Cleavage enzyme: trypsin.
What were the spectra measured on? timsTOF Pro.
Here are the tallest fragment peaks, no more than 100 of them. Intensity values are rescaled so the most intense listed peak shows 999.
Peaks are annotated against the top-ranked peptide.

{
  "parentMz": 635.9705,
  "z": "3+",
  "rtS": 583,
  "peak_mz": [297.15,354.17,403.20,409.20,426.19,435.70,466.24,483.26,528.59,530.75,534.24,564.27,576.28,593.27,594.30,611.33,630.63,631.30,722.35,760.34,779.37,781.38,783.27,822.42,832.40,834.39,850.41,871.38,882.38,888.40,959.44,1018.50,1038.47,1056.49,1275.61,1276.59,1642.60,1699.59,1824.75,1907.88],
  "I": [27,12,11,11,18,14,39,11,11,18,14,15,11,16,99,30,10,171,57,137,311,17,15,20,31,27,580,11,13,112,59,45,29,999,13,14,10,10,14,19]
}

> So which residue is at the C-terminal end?
The residue is arginine (R).

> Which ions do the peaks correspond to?
y4 at 534.24 | y5 +P at 631.30 | y6 +E at 760.34 | y7 +Q at 888.40 | y8 +A at 959.44 | y9 +P at 1056.49 | y10^2 +A at 564.27 | b5 at 466.24 | b6 +Q at 594.30 | b7 +Q at 722.35 | b8 +G at 779.37 | b9 +A at 850.41 | b11 +PA at 1018.50 | b13 +QE at 1275.61 | y9-H2O at 1038.47 | b6-H2O at 576.28 | b9-H2O at 832.40 | a9 at 822.42 | internal-PAQ at 297.15 | internal-PAQE at 426.19

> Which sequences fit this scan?
HLTGGQQGAPAQEPTEER
Probability correct: 99%